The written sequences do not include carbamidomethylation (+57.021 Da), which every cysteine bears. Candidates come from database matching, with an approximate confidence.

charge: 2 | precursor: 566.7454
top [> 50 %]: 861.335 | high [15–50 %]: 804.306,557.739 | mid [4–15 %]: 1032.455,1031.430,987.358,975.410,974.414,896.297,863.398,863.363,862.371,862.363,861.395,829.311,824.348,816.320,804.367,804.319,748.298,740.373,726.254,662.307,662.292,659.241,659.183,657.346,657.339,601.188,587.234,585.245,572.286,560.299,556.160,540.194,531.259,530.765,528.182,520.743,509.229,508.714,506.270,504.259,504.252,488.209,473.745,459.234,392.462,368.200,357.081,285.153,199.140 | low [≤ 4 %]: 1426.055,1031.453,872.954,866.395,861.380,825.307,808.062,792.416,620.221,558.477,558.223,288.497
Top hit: TGLGGY(+79.97)WGNK, high
PTMs: phosphorylation on Y6 | Elemental formula: C48H70N13O17P | Theoretical neutral mass: 1131.4750 Da | Error: +1.1 ppm | Backbone bonds with an ion: 5 of 9 | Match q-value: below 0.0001 | Taxon: Homo sapiens | Measured neutral mass: 1131.476 Da | Order not fixed by the main ion series: G5-Y6, W7-K10
Peaks accounted for: 368.20 -> b5-H2O+, 504.26 -> y4+, 557.74 -> precursor-H2O++, 558.22 -> precursor-NH3++, 804.31 -> y6+, 861.34 -> y7+, 974.41 -> y8+, 975.41 -> y8+ iso1, 1031.43 -> y9+

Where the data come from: This one is from Homo sapiens. Sample conditions: strain: HEK293T; material: cell lysate; extract: TiO2 phosphopeptide enrichment. Digestion was done with trypsin.